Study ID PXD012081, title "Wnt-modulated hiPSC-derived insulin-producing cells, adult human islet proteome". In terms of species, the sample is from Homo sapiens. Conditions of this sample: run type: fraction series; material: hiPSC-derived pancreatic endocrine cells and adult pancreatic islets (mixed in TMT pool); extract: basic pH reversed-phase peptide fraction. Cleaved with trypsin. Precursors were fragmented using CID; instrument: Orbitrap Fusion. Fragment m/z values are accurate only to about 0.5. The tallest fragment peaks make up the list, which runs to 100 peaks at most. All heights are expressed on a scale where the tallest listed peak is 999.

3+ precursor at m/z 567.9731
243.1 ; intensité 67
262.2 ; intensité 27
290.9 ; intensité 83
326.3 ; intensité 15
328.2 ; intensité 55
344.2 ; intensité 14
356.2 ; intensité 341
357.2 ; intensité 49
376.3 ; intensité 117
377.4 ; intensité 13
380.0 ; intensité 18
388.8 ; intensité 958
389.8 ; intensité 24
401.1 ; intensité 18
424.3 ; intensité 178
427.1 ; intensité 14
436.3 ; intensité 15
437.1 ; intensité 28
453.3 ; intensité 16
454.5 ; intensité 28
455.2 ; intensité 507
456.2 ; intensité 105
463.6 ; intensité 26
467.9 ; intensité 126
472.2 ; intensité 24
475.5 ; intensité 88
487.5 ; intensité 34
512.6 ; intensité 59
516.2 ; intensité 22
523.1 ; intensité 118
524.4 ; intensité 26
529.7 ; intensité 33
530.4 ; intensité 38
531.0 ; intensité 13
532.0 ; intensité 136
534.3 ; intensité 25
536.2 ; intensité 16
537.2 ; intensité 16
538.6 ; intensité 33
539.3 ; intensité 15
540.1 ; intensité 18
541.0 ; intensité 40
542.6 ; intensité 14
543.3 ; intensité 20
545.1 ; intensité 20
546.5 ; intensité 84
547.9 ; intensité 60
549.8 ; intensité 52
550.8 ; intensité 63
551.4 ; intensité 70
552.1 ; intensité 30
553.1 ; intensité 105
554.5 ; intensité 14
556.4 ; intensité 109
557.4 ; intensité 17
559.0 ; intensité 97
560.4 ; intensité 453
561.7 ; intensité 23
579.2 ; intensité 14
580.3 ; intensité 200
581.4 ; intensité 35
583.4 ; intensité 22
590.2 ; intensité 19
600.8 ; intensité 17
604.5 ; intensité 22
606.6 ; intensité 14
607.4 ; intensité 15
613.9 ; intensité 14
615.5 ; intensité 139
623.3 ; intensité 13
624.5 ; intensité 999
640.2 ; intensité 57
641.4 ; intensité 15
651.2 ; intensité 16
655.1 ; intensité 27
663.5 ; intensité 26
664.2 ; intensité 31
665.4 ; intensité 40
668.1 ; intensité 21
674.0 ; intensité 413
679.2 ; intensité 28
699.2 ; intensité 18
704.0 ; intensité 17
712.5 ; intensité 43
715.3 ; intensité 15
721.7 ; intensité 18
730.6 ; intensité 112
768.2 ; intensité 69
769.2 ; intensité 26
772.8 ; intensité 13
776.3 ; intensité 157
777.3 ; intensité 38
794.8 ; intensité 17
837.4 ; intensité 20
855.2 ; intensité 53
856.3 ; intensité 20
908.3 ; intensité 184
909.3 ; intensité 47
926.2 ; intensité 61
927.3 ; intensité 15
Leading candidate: [Acetyl]-AELVQGQSAPVGM[Oxidation]K[TMT6plex]
Conf.: 0.99
Close rivals: nothing close
PTMs: acetylation on the N-terminus, oxidation on M13 and a TMT 6/10/11-plex tag on K14 | Elemental formula: C70[13C]4H125N18[15N]O24S | Theoretical neutral mass: 1700.8970 Da | Precursor error: +0.3 ppm | Explained intensity: 65% | From protein: Far upstream element-binding protein 3 (FUBP3, Q96I24) | Protein positions: 2-15 | Observed mass: 1700.897 Da | Order taken from the database: A1-E2, P10-V11, G12-M13
Assignments:
243.1 b2
290.9 y3^2
328.2 a3
356.2 b3
357.2 b3+i
376.3 y1
377.4 y1+i
388.8 y5^2
424.3 y6^2
455.2 b4
456.2 b4+i
467.9 y7^2
532.0 y8^2
560.4 y9^2
580.3 y3
583.4 b5
615.5 y10-H2O^2
624.5 y10^2
640.2 b6
641.4 b6+i
674.0 y11^2
730.6 y12^2